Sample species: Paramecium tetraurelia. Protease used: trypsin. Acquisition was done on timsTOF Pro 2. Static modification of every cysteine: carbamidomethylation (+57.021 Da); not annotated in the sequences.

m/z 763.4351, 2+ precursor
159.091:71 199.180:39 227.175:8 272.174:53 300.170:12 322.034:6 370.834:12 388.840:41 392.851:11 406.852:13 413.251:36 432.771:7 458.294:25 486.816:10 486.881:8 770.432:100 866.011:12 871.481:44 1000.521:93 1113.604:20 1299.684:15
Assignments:
y(7): 770.432
y(9): 1000.521
imm W: 159.091
internal IW-CO: 272.174
y(8): 871.481
a(2): 199.180
b(3): 413.251
y(4): 458.294
y(10): 1113.604
y(11): 1299.684
internal IW: 300.170
b(2): 227.175
Best candidate: LIWIETPTNPTLK (60%); else IIWIETPTNPTLK (35%)